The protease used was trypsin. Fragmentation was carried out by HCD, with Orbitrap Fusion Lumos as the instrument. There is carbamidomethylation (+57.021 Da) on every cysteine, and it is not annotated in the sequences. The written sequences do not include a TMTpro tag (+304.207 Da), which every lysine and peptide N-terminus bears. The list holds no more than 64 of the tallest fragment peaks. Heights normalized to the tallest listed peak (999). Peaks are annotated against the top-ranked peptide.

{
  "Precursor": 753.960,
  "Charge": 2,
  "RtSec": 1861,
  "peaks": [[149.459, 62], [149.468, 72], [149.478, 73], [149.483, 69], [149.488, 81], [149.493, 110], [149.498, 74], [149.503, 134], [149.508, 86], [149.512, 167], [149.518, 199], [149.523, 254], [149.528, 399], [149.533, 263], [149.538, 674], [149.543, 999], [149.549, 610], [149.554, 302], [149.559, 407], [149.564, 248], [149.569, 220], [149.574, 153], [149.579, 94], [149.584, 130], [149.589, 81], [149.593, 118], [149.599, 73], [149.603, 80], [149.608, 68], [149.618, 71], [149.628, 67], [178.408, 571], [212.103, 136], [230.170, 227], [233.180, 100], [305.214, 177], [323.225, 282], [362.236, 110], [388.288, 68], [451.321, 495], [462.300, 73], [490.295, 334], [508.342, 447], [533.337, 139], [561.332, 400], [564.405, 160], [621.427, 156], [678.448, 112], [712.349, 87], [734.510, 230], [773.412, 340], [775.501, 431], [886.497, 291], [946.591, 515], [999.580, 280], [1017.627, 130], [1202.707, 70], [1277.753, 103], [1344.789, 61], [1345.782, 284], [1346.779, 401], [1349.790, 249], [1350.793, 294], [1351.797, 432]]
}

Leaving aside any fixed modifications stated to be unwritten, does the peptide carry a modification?
No, none.

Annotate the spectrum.
946.591 y6
451.321 y1
508.342 y2
561.332 b3
773.412 b5
490.295 b2
886.497 b6
999.580 b7
734.510 y4
305.214 intact tag
621.427 y3
533.337 a3
1017.627 y7
362.236 b1
462.300 a2

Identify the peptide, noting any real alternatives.
GQAPDLIGK (0.99)